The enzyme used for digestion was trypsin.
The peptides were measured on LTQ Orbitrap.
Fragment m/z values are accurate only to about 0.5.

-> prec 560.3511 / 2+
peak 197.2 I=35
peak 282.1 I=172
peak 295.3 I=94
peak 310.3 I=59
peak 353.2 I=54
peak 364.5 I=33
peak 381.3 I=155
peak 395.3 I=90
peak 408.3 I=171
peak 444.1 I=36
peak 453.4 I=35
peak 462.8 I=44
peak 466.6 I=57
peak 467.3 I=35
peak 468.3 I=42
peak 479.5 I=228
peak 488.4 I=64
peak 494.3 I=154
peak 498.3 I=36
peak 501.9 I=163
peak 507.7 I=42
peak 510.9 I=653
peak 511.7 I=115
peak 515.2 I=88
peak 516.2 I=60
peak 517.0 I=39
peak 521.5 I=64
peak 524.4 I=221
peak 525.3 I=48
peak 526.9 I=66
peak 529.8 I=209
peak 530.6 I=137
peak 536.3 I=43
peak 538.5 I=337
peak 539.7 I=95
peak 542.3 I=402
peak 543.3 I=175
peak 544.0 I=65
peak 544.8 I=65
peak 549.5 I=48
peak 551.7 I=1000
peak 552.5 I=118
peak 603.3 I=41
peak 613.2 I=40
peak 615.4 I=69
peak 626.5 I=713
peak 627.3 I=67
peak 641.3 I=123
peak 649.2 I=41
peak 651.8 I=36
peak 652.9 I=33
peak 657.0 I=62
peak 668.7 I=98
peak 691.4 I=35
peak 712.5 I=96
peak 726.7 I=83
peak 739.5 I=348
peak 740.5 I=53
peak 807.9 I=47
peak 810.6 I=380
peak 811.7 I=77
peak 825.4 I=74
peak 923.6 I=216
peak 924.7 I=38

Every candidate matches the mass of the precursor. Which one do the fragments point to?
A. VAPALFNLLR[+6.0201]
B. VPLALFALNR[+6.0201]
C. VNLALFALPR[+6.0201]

VPLALFALNR[+6.0201], choice B. Ion types: b and y; matched: 3 for A, 16 for B and 4 for C.

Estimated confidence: 0.99
Fragment assignments: 197.2 b2, 282.1 a3, 295.3 y2, 310.3 b3, 353.2 a4, 381.3 b4, 408.3 y3, 479.5 y4, 494.3 b5, 510.9 y9++, 551.7 parent-H2O++, 626.5 y5, 627.3 y5 M+1, 641.3 b6, 712.5 b7, 739.5 y6, 740.5 y6 M+1, 810.6 y7, 811.7 y7 M+1, 825.4 b8, 923.6 y8, 924.7 y8 M+1